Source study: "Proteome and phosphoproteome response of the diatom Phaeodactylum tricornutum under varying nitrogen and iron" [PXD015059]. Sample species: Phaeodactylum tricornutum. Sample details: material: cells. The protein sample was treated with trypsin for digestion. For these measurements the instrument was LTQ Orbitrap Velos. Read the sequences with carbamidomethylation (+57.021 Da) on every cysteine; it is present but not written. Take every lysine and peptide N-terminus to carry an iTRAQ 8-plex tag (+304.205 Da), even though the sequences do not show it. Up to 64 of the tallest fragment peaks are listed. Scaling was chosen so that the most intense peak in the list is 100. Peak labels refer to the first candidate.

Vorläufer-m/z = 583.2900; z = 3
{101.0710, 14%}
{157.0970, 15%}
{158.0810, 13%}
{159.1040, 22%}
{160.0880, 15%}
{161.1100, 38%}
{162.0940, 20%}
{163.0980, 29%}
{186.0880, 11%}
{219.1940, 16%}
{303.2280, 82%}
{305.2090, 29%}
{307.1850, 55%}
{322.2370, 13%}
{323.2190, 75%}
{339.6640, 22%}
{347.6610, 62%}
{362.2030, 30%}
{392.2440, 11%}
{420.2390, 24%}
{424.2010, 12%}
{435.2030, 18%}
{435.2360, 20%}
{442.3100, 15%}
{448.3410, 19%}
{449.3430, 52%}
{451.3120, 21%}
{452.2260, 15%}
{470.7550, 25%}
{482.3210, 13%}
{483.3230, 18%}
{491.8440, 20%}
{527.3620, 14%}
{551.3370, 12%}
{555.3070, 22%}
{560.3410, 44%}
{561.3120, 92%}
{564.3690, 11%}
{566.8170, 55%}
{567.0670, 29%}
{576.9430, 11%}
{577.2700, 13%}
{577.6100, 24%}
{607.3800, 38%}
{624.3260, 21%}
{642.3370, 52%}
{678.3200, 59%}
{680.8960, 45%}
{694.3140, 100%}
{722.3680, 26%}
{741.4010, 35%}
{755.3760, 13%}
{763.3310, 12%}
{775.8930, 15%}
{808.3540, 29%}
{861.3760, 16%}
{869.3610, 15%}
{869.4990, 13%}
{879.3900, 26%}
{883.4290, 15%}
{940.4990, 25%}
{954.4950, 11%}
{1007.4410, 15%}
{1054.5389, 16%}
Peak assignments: 101.07 (immonium Q) | 305.21 (intact tag) | 347.66 (y6 2+) | 392.24 (b1) | 435.20 (y4-NH3) | 452.23 (y4) | 555.31 (b2) | 577.61 (p-NH3 3+) | 624.33 (b3-H2O) | 642.34 (b3) | 694.31 (y6) | 741.40 (b4) | 808.35 (y7) | 861.38 (y8-H2O) | 879.39 (y8) | 940.50 (b6) | 1007.44 (y9) | 1054.54 (b7)
Peptide: SYSVQANP[Oxidation]EGGRY
Confidence in the match: medium, 70%
Measured neutral mass: 1746.848 Da